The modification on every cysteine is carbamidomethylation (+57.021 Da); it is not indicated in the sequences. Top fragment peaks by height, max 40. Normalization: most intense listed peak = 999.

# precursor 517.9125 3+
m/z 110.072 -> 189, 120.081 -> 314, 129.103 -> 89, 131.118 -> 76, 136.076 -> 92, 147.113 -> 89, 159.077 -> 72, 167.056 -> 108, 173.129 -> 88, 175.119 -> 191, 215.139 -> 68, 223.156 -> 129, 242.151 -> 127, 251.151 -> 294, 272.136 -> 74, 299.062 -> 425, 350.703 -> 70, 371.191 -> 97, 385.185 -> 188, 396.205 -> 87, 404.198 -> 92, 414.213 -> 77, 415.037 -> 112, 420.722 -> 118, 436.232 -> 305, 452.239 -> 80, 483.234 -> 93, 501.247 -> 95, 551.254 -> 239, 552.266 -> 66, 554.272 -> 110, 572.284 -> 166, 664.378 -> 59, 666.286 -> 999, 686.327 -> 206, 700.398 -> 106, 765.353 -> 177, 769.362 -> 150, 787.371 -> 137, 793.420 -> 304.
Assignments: 175.119 (y1), 436.232 (y3), 551.254 (y4), 666.286 (y5), 765.353 (y6), 251.151 (b2), 414.213 (b3), 501.247 (b4), 572.284 (b5), 686.327 (b6), 787.371 (b7), 272.136 (y2-NH3), 396.205 (b3-H2O), 483.234 (b4-H2O), 554.272 (b5-H2O), 769.362 (b7-H2O), 385.185 (b7-H2O 2+), 223.156 (a2), 159.077 (internal SA), 110.072 (immonium H), 120.081 (immonium F), 136.076 (immonium Y)
Putative peptide: HLYSANTVDDFNR
Probability: 99%
Mods: none
Monoisotopic mass: 1550.7114 Da
Mass error: +2.8 ppm
Intensity explained: 67%
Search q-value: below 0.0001
Order not fixed by the main ion series: H1-L2, F11-N12

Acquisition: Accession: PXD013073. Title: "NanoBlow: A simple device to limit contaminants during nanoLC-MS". organism=Mus musculus. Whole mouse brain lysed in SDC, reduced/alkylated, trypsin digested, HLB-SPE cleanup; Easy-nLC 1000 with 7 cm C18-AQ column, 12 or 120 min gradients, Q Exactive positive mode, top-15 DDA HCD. Conditions of this sample: material: brain tryptic digest; dose: 100 ng peptide injected. The protease used was trypsin. Precursors were fragmented using HCD; instrument: Q Exactive.